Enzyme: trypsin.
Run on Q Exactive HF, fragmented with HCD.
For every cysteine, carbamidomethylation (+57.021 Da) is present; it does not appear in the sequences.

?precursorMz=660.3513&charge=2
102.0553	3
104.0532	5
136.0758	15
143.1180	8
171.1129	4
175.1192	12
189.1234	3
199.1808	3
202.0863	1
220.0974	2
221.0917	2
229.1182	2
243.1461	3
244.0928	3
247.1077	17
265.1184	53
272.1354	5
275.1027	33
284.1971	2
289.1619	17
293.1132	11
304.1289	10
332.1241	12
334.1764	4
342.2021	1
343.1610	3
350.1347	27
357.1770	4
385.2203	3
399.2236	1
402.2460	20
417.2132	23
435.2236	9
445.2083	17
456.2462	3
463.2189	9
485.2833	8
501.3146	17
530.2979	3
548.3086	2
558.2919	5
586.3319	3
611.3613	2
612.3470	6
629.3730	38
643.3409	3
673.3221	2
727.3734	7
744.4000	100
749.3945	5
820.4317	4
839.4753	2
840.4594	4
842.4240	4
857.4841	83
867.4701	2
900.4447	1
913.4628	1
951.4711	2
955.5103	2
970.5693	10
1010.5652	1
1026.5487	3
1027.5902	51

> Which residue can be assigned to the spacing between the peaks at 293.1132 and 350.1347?
The match is glycine (G): gap 57.0215, residue mass 57.0215.

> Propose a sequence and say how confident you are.
EYGLIDQVINR
Est. probability: 99%

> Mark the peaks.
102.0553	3 [a1]
104.0532	5 [unassigned]
136.0758	15 [imm(Y)]
143.1180	8 [int(GL-CO)]
171.1129	4 [int(GL)]
175.1192	12 [y1]
189.1234	3 [unassigned]
199.1808	3 [unassigned]
202.0863	1 [unassigned]
220.0974	2 [unassigned]
221.0917	2 [int(YG)]
229.1182	2 [int(ID)]
243.1461	3 [unassigned]
244.0928	3 [int(DQ)]
247.1077	17 [unassigned]
265.1184	53 [a2]
272.1354	5 [y2-NH3]
275.1027	33 [b2-H2O]
284.1971	2 [int(GLI)]
289.1619	17 [y2]
293.1132	11 [b2]
304.1289	10 [unassigned]
332.1241	12 [b3-H2O]
334.1764	4 [int(YGL)]
342.2021	1 [int(LID)]
343.1610	3 [int(DQV)]
350.1347	27 [b3]
357.1770	4 [int(IDQ)]
385.2203	3 [y3-NH3]
399.2236	1 [int(GLID)]
402.2460	20 [y3]
417.2132	23 [unassigned]
435.2236	9 [a4]
445.2083	17 [b4-H2O]
456.2462	3 [int(IDQV)]
463.2189	9 [b4]
485.2833	8 [unassigned]
501.3146	17 [y4]
530.2979	3 [unassigned]
548.3086	2 [unassigned]
558.2919	5 [b5-H2O]
586.3319	3 [unassigned]
611.3613	2 [unassigned]
612.3470	6 [y5-NH3]
629.3730	38 [y5]
643.3409	3 [unassigned]
673.3221	2 [b6-H2O]
727.3734	7 [y6-NH3]
744.4000	100 [y6]
749.3945	5 [unassigned]
820.4317	4 [unassigned]
839.4753	2 [y7-H2O]
840.4594	4 [y7-NH3]
842.4240	4 [unassigned]
857.4841	83 [y7]
867.4701	2 [unassigned]
900.4447	1 [b8-H2O]
913.4628	1 [unassigned]
951.4711	2 [unassigned]
955.5103	2 [unassigned]
970.5693	10 [y8]
1010.5652	1 [y9-NH3]
1026.5487	3 [unassigned]
1027.5902	51 [y9]